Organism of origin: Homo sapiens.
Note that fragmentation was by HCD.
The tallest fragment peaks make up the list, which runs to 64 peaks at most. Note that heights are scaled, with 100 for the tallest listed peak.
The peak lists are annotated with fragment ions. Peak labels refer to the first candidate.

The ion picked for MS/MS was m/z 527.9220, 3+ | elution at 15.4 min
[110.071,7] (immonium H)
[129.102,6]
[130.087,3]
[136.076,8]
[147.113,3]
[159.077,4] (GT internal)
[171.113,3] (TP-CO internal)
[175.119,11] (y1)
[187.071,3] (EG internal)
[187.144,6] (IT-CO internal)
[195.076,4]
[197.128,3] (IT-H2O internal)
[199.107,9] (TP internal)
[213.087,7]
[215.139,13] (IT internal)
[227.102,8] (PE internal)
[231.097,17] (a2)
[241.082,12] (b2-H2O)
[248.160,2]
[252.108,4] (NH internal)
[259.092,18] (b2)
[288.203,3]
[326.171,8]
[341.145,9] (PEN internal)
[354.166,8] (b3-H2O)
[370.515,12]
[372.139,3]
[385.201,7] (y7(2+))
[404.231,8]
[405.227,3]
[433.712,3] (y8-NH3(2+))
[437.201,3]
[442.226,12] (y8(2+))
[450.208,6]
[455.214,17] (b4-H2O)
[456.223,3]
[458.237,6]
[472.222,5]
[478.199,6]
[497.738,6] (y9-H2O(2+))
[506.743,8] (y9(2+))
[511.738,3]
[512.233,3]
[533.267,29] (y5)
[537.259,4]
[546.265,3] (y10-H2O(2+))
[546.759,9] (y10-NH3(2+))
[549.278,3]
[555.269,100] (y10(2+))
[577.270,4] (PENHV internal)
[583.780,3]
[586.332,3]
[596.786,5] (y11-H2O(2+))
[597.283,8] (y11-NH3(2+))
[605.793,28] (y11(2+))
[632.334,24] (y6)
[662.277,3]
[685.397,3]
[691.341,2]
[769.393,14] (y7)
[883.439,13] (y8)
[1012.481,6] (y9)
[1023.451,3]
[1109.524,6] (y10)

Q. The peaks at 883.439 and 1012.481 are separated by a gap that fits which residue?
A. Peak-to-peak difference 129.042; matches glutamate (E), residue mass 129.043.

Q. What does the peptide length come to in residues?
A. Residues: 14.

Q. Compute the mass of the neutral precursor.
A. Evaluating 3 × (m/z − 1.00728) gives 1580.744 Da.

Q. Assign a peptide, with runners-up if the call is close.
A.
#1 EEITPENHVEGTAR 0.99